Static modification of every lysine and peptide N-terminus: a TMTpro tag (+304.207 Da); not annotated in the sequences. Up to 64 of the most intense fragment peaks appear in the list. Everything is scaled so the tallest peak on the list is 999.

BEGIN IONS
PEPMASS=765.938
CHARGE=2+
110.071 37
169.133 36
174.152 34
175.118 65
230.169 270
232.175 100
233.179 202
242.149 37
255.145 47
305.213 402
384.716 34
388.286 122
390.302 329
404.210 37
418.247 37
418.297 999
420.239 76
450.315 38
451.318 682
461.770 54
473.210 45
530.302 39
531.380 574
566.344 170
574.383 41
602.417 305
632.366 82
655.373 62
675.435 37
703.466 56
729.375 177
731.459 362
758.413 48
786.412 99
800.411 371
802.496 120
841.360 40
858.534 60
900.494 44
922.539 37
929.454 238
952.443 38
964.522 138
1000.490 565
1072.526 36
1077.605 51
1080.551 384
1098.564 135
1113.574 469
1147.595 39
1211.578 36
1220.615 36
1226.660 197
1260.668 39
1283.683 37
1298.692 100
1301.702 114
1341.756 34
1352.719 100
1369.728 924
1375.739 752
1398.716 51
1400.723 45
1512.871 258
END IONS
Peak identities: 451.318 = y1; 800.411 = y4; 929.454 = y5; 1000.490 = y6; 1113.574 = y7; 418.297 = b1; 531.380 = b2; 602.417 = b3; 731.459 = b4; 1080.551 = b7; 390.302 = a1; 703.466 = a4; 305.213 = tag ion
Hits:
1. LLAEM[Oxidation]DSK, weak
2. LLAEM[Oxidation]SDK, very weak
Precursor neutral mass: 1529.861 Da

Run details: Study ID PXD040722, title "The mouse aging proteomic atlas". The biological source of the sample is Mus musculus. Sample conditions: strain: C57BL/6J; genotype: wild type; mixed in run: ages 6, 15, 24 and 30 months. Peptides were generated by digestion with trypsin. Spectra from Orbitrap Fusion Lumos.